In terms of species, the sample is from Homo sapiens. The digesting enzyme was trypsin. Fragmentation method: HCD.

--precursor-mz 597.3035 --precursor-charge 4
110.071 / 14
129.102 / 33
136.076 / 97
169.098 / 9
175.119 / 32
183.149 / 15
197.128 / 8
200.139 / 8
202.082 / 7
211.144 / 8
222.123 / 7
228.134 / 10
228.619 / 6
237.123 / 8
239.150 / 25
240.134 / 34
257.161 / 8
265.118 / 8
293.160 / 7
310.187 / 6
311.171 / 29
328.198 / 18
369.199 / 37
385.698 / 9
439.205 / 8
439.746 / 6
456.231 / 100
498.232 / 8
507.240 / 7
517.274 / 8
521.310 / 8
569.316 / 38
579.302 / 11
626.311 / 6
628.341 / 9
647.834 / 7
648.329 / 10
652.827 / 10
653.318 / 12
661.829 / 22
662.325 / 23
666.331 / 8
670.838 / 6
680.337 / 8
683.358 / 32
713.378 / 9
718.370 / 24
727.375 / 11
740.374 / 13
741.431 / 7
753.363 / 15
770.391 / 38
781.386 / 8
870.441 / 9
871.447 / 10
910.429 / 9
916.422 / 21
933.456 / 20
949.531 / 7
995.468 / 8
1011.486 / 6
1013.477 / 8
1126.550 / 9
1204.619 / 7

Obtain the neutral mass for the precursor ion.
Neutral mass: 2385.185 Da; formula: (m/z − 1.00728) × 4.

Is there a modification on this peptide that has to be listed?
Yes: deamidation on N9.

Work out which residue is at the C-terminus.
R = arginine.

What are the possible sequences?
1. QKAPLASFN[Deamidated]HSSALYSNLSGHR (0.99)

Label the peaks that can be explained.
175.119 y(1), 369.199 y(3), 456.231 y(4), 228.619 y(4)^2, 569.316 y(5), 683.358 y(6), 770.391 y(7), 385.698 y(7)^2, 933.456 y(8), 257.161 b(2), 328.198 b(3), 670.838 b(13)^2, 727.375 b(14)^2, 439.205 y(4)-NH3, 666.331 y(6)-NH3, 753.363 y(7)-NH3, 916.422 y(8)-NH3, 239.150 b(2)-H2O, 240.134 b(2)-NH3, 310.187 b(3)-H2O, 311.171 b(3)-NH3, 521.310 b(5)-NH3, 626.311 b(12)-H2O^2, 661.829 b(13)-H2O^2, 662.325 b(13)-NH3^2, 718.370 b(14)-H2O^2, 169.098 int. AP, 183.149 int. PL-CO, 200.139 int. KA, 202.082 int. SN, 211.144 int. PL, 228.134 int. NL, 110.071 imm H, 136.076 imm Y